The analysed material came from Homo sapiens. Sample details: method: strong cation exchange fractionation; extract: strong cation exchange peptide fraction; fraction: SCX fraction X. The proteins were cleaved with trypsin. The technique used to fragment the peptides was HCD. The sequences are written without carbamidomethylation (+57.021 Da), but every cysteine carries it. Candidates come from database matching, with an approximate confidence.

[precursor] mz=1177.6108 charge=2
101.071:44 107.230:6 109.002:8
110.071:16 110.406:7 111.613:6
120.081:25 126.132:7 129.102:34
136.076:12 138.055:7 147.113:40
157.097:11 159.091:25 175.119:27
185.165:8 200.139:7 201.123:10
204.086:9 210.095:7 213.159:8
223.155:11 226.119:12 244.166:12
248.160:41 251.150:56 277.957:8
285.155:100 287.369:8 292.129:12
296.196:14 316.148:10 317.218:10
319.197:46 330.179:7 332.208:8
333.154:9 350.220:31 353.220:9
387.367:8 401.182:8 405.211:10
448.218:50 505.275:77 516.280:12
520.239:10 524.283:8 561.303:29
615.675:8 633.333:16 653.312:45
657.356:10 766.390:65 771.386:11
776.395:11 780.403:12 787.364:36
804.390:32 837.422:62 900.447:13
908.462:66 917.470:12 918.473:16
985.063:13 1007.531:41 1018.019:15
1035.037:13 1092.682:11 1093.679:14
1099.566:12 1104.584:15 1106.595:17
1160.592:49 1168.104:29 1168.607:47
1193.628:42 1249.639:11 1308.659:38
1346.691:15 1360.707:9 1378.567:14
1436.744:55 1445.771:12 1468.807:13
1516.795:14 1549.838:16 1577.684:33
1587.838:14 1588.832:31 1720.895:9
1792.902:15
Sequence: GVQYLNEIKDSVVAGFQWATK with an M+1 precursor, 90%
Modified residues: none | Chemical formula: C108H165N27O32 | Theoretical neutral mass: 2352.2114 Da | Share of listed intensity explained: 65% | Bonds covered: 18 of 20 | From protein: Elongation factor 2 (EEF2, P13639) | Location: 668-688 | Species: Homo sapiens | Residues the ladder does not order: G1-V2, N6-E7
Marked peaks: 285.155 b3 | 505.275 y4 | 908.462 y8 | 837.422 y7 | 1436.744 y13 | 448.218 b4 | 1160.592 b10 | 1168.607 p-NH3 2+ | 319.197 y3 | 101.071 Q immonium | 1193.628 y11 | 1007.531 y9 | 248.160 y2 | 147.113 y1 | 1308.659 y12 | 787.364 b7-NH3 | 129.102 a2 | 804.390 b7 | 1168.104 p-H2O 2+ | 561.303 b5 | 120.081 F immonium | 159.091 W immonium | 1106.595 y10 | 1549.838 y14 | 633.333 y5 | 918.473 b8 isotope | 1018.019 b18 2+ | 1346.691 b12 | 1792.902 y16 | 1516.795 b14 | 900.447 b8-NH3 | 1035.037 y18 2+ | 917.470 b8 | 292.129 int(QY) | 780.403 y6 | 136.076 Y immonium | 1445.771 b13 | 776.395 a7 | 157.097 b2 | 520.239 int(YLNE) | 405.211 int(QYL) | 333.154 int(GFQ) | 1720.895 b16